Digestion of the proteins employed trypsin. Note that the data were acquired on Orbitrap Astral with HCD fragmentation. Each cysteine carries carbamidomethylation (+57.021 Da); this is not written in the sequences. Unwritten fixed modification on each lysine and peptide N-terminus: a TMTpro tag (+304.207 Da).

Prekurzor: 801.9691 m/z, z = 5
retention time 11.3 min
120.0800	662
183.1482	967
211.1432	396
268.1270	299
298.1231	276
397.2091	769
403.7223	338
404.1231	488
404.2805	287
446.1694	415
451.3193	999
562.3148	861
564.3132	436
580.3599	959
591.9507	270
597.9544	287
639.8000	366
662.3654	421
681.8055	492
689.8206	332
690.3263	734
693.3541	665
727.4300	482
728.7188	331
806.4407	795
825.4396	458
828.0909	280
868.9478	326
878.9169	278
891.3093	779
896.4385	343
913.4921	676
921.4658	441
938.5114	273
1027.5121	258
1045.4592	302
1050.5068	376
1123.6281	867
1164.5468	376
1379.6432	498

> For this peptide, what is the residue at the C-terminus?
Lysine, symbol K.

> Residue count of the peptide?
It contains 29 residues.

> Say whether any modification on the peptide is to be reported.
Nope.

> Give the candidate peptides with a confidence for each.
VCELDENNTPMCVCQDPTSCPAPIGEFEK (confidence 99%)

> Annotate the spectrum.
y1 (451.3193), y2 (580.3599), y3 (727.4300), y5 (913.4921), y7 (1123.6281), y7++ (562.3148), y13++ (868.9478), b1 (404.2805), b2 (564.3132), b3 (693.3541), b4 (806.4407), b5 (921.4658), b6 (1050.5068), b7 (1164.5468), b9 (1379.6432), internal-PI-CO (183.1482), internal-PI (211.1432), internal-PIGE (397.2091), internal-CQD (404.1231), internal-PTSC (446.1694), imm F (120.0800)

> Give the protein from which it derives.
SPARC (SPARC, P09486), residues 82 to 110.